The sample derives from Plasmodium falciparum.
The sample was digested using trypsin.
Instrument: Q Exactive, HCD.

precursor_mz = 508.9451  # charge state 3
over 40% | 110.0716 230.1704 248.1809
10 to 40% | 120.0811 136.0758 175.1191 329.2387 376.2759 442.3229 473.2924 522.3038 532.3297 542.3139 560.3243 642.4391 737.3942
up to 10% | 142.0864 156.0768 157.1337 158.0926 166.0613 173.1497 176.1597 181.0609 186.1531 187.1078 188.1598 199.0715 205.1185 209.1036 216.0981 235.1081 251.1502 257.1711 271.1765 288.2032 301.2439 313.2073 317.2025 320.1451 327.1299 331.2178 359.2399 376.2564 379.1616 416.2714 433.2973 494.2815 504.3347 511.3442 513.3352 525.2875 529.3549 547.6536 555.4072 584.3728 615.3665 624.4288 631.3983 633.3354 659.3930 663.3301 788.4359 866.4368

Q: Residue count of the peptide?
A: Residue count: 12.

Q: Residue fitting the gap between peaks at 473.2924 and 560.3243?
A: Delta = 87.0319; match: serine (S) (residue mass 87.0320).

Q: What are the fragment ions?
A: 175.1191 = y1; 288.2032 = y2; 359.2399 = y3; 522.3038 = y4; 737.3942 = y6; 866.4368 = y7; 317.2025 = b1; 416.2714 = b2; 473.2924 = b3; 560.3243 = b4; 659.3930 = b5; 788.4359 = b6; 158.0926 = y1-NH3; 271.1765 = y2-NH3; 633.3354 = y5-NH3; 542.3139 = b4-H2O; 532.3297 = a4; 631.3983 = a5; 379.1616 = internal SQY; 136.0758 = imm(Y); 230.1704 = intact tag

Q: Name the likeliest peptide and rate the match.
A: (tmt)-SVGSVESQYAIR
Conf.: confident, 99%

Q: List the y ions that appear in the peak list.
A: y1, y2, y3, y4, y6 and y7.